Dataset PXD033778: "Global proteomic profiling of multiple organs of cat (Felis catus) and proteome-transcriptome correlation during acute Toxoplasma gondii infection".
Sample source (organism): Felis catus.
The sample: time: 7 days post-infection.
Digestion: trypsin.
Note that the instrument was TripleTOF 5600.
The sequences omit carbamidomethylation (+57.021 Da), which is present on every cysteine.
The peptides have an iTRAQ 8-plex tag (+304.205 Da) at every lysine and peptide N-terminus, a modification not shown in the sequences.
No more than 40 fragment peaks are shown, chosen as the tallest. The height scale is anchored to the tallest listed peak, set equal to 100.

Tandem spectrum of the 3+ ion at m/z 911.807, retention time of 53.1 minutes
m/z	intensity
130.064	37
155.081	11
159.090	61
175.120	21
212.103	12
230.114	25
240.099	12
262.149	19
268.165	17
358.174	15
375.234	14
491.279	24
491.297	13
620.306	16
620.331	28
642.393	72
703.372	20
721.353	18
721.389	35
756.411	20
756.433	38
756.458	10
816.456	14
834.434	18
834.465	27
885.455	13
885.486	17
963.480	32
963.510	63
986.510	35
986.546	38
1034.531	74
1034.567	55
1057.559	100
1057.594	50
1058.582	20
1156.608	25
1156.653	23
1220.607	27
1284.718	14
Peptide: WETIEAWTQQVATENPGLISR
Confidence: high
PTMs: only the fixed ones | Intensity explained: 66% | Cleavages seen: 16 of 20 | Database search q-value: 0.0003 | Taxon: Felis catus | Neutral mass: 2732.399 Da
Assigned peaks:
155.081: int. PG
159.090: immonium W
175.120: y1
212.103: int. NP
230.114: int. TQ
262.149: y2
268.165: int. PGL
358.174: int. TQQ
375.234: y3
491.297: b1
620.331: b2
642.393: y6
703.372: b3-H2O
721.389: b3
756.433: y7
816.456: b4-H2O
834.465: b4
885.486: y8
963.510: b5
986.510: y9
1034.531: b6
1057.559: y10
1156.653: y11
1220.607: b7